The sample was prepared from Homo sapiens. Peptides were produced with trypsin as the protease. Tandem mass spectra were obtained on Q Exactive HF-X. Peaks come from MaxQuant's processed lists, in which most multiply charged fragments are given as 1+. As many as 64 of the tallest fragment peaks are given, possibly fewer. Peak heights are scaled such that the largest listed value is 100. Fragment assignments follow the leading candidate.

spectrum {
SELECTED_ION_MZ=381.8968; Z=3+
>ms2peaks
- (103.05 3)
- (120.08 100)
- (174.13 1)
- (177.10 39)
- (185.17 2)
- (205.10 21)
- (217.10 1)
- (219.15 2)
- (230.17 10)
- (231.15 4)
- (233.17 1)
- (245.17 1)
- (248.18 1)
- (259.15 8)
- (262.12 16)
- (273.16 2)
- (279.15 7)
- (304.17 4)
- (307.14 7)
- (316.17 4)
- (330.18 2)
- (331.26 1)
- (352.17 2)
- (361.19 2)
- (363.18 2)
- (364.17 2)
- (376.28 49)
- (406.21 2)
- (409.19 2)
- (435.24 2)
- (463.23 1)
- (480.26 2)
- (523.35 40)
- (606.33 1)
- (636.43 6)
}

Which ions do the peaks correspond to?
y1 +K[+229.1629] = 376.28, y2 +F = 523.35, y3 +L = 636.43, b2 +GF = 205.10, b3 +G = 262.12, b4 +F = 409.19, a2 = 177.10, internal GFV = 304.17, internal FGF = 352.17, Imm-F = 120.08, cleaved tag = 230.17

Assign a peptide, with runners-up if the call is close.
GFGFVLFK[+229.1629]
Assignment confidence: 99%
Close rivals: none found

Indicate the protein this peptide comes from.
Heterogeneous nuclear ribonucleoprotein D-like (HNRNPDL, O14979), residues 190 to 197 (shared; other genes: 1).